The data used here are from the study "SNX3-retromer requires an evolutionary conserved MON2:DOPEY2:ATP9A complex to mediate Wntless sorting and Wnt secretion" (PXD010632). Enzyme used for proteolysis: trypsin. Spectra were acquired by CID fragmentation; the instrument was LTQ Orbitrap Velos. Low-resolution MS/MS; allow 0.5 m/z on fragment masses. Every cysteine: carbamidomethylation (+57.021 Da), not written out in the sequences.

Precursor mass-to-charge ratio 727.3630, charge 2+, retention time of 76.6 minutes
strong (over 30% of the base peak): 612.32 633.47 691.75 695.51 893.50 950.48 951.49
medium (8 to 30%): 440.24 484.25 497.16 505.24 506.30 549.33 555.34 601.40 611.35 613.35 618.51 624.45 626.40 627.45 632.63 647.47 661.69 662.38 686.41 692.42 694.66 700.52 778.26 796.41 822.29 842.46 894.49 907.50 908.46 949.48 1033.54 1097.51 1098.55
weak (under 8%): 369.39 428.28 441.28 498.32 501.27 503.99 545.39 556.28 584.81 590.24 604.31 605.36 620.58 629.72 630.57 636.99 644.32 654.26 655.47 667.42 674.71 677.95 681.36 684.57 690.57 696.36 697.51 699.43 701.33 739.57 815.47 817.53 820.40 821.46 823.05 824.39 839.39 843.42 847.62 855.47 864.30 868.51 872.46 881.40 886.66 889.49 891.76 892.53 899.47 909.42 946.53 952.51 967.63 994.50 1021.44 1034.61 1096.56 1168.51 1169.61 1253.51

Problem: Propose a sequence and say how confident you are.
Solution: MGPAM(ox)GPALGAGIER(+10) 0.99

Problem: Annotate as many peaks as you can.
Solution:
| m/z | ion |
|---|---|
| 484.25 | y4 |
| 555.34 | y5 |
| 612.32 | y6 |
| 796.41 | y8 |
| 893.50 | y9 |
| 950.48 | y10 |
| 1097.51 | y11 |
| 549.33 | y11++ |
| 1168.51 | y12 |
| 633.47 | y13++ |
| 842.46 | b9 |
| 899.47 | b10 |
| 624.45 | y13-H2O++ |
| 824.39 | b9-H2O |
| 881.40 | b10-H2O |
| 556.28 | y5 isotope |
| 613.35 | y6 isotope |
| 843.42 | b9 isotope |
| 894.49 | y9 isotope |
| 951.49 | y10 isotope |
| 1098.55 | y11 isotope |

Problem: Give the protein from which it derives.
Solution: Heterogeneous nuclear ribonucleoprotein M (HNRNPM, P52272), residues 592 to 606.

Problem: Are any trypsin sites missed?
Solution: Zero.